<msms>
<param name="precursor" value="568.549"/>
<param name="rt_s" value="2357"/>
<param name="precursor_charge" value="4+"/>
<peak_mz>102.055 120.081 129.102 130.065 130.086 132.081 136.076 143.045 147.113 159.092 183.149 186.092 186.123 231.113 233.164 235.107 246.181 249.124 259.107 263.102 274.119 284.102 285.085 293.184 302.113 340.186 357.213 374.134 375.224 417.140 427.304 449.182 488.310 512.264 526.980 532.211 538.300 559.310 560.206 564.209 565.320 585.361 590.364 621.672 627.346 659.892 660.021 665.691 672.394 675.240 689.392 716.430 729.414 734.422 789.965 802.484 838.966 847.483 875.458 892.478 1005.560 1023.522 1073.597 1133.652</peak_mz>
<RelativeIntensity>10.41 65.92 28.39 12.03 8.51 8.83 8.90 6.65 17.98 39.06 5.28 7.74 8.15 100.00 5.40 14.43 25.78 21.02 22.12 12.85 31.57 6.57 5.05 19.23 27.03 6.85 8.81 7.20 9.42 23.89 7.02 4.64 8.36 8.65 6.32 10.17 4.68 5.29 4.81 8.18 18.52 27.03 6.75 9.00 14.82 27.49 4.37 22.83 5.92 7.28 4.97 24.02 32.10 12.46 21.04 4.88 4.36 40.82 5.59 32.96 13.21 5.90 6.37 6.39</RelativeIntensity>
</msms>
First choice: EFDWDFIGKKIYGSPIEVK, 0.99
Modifications: none
Backbone bonds with an ion: 16 of 18
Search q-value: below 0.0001
Taxon: Akkermansia muciniphila
Order taken from the database: E1-F2, G8-K9
Peaks accounted for: {"120.081": "Imm-F", "847.483": "y15++", "159.092": "Imm-W", "892.478": "y8", "729.414": "y7", "274.119": "DW-CO internal", "129.102": "y1-H2O", "659.892": "y12++", "302.113": "DW internal", "585.361": "y5", "246.181": "y2", "716.430": "y13++", "417.140": "DWD internal", "665.691": "y17+++", "259.107": "b2-H2O", "789.965": "y14++", "249.124": "a2", "293.184": "y5++", "565.320": "y15+++", "147.113": "y1", "627.346": "y16+++", "235.107": "FD-CO internal", "1005.560": "y9", "263.102": "FD internal", "102.055": "a1", "375.224": "y3", "136.076": "Imm-Y", "357.213": "y3-H2O", "130.086": "y1-NH3", "488.310": "y4", "564.209": "FDWD internal", "186.123": "GK internal", "675.240": "b5-H2O", "374.134": "b3-H2O", "427.304": "IGKK internal", "340.186": "PIE internal", "1133.652": "y10", "526.980": "y14+++", "672.394": "y6", "875.458": "y8-NH3", "449.182": "FDW internal", "838.966": "y15-NH3++"}

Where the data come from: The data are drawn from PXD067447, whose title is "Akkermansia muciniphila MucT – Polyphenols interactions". Sampled organism(s): Akkermansia muciniphila ATCC BAA-835. Sample conditions: strain: MucT (ATCC BAA-835); material: cells; medium: basal medium; treatment: vehicle control; time: 21 h. Enzymatic digestion was performed using trypsin. Fragment spectra were generated by HCD and measured on Orbitrap Exploris 480.